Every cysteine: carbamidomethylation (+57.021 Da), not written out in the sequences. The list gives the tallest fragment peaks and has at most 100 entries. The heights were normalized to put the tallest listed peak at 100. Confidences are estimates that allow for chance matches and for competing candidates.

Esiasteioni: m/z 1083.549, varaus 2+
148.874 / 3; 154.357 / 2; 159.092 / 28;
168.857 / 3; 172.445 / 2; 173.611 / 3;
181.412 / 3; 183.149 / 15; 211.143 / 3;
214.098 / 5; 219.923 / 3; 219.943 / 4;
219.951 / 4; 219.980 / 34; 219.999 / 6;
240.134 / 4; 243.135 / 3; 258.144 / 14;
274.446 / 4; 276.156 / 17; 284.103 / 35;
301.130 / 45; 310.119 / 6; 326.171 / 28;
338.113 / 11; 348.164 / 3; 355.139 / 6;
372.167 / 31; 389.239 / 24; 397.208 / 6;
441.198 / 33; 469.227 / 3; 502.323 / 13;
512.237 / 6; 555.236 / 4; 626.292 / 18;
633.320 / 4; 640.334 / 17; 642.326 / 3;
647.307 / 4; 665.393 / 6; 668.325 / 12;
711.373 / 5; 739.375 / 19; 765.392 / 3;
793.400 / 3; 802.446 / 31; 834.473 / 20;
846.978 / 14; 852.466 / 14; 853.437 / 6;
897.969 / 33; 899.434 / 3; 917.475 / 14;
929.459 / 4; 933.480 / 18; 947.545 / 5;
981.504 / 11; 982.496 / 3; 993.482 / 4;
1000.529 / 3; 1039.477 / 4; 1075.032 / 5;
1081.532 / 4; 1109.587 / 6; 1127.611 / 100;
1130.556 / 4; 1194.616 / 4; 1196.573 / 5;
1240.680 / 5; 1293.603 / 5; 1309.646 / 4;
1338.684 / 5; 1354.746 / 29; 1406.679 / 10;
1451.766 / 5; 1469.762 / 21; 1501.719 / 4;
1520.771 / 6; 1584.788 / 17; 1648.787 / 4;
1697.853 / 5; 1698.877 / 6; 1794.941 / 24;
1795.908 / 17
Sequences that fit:
  WNAPLDDGGLPIDHYIIEK, probability 0.99
Modifications: none
Chemical formula: C100H148N24O30
Bonds covered: 14 of 18
Protein match: Bent, isoform F (bt, D1YSG0)
Protein positions: 4206-4224
Observed mass: 2165.083 Da
Residues the ladder does not order: W1-N2, P11-I12, E18-K19
Peaks accounted for: 276.156 y2; 389.239 y3; 502.323 y4; 665.393 y5; 802.446 y6; 917.475 y7; 1127.611 y9; 1240.680 y10; 1354.746 y12; 1469.762 y13; 1584.788 y14; 1697.853 y15; 1794.941 y16; 897.969 y16++; 933.480 y17++; 301.130 b2; 372.167 b3; 469.227 b4; 1039.477 b10; 1501.719 b14; 258.144 y2-H2O; 1109.587 y9-H2O; 1451.766 y13-H2O; 981.504 y18-H2O++; 284.103 b2-NH3; 355.139 b3-NH3; 1075.032 precursor-NH3++; 183.149 int(PL-CO); 211.143 int(PL); 243.135 int(IE); 326.171 int(PLD); 397.208 int(APLD); 441.198 int(PLDD); 626.292 int(PIDHY); 739.375 int(PIDHYI); 159.092 imm W

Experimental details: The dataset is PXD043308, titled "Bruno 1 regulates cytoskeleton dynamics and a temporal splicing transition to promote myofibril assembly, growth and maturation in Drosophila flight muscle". Species sampled: Drosophila melanogaster. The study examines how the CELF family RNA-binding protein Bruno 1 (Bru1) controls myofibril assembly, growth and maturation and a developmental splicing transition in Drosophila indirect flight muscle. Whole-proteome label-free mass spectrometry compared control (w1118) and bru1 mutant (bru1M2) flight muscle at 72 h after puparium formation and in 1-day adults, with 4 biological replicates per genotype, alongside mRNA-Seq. Recorded for this sample: material: flight muscle. Digestion enzyme: trypsin. Precursors were fragmented using HCD; instrument: Q Exactive HF.